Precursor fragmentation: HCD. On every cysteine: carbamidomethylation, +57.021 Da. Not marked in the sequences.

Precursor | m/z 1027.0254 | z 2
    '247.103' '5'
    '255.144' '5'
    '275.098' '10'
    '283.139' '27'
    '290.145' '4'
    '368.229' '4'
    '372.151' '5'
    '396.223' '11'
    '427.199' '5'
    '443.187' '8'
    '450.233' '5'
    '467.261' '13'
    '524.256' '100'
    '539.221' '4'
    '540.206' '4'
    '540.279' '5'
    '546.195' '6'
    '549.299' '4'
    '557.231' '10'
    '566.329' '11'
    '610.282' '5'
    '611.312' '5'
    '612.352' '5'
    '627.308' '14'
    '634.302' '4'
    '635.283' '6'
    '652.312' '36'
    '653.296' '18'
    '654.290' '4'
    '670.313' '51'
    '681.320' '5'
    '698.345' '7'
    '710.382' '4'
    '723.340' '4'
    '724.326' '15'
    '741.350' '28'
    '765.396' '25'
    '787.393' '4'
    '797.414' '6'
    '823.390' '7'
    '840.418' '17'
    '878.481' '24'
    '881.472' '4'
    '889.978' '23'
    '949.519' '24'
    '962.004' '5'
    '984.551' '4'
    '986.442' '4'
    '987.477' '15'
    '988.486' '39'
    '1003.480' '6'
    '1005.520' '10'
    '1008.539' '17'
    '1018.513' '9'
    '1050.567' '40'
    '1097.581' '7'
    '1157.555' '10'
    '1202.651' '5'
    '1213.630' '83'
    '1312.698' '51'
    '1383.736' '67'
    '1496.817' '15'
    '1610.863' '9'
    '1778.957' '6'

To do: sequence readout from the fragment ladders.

From precursor m/z 1027.0254 and charge 2+, the neutral mass comes to 2052.036 Da.

y fragments, read from the C-terminus, starting with one water and one proton (19.018):
y2 290.145: +271.127 = a gap (could be D + R, in either order)
y3 427.199: +137.054 = H
y4 524.256: +97.057 = P
y5 652.312: +128.056 = Q
y6 765.396: +113.084 = L/I
y7 878.481: +113.085 = L/I
y8 949.519: +71.038 = A
y9 1050.567: +101.048 = T
y10 1213.630: +163.063 = Y
y11 1312.698: +99.068 = V
y12 1383.736: +71.038 = A
y13 1496.817: +113.081 = L/I
y14 1610.863: +114.046 = N
y16 1778.957: +168.094 = a gap (could be A + P, in either order)
From the last y ion to the intact peptide (MH+): 274.09 = a gap (could be C(+57.02) + N, in either order)

The b-ion series, read from the N-terminus, with a start of 1.007 (one proton):
b ion 275.098: +274.091 = a gap (could be C(+57.02) + N, in either order)
b ion 372.151: +97.053 = P
b ion 443.187: +71.036 = A
b ion 557.231: +114.044 = N
b ion 670.313: +113.082 = L/I
b ion 741.350: +71.037 = A
b ion 840.418: +99.068 = V
b ion 1003.480: +163.062 = Y

Reading, N- to C-terminus: [gap 274.091]PANLAVYTALLQPH[gap 271.127] (unresolved stretches are given as masses). I and L are not distinguished.

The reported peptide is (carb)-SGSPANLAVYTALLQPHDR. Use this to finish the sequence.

274.091 = (carb)-SGS (calculated 274.091)
271.127 = DR (calculated 271.128)
Calculated mass 2052.039 Da; observed 2052.036 Da.

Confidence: 0.99
Fragment matches: 247.10 = a(3), 275.10 = b(3), 283.14 = internal-PAN, 290.15 = y(2), 372.15 = b(4), 396.22 = internal-PANL, 427.20 = y(3), 443.19 = b(5), 467.26 = internal-PANLA, 524.26 = y(4), 539.22 = b(6)-18, 540.21 = b(6)-17, 557.23 = b(6), 566.33 = internal-PANLAV, 634.30 = y(5)-18, 635.28 = y(5)-17, 652.31 = y(5), 670.31 = b(7), 723.34 = b(8)-18, 724.33 = b(8)-17, 741.35 = b(8), 765.40 = y(6), 797.41 = y(14)-17^2, 823.39 = b(9)-17, 840.42 = b(9), 878.48 = y(7), 881.47 = y(16)-17^2, 889.98 = y(16)^2, 949.52 = y(8), 962.00 = y(18)^2, 1003.48 = b(10), 1018.51 = p-17^2, 1050.57 = y(9), 1157.56 = b(12)-18, 1213.63 = y(10), 1312.70 = y(11), 1383.74 = y(12), 1496.82 = y(13), 1610.86 = y(14), 1778.96 = y(16)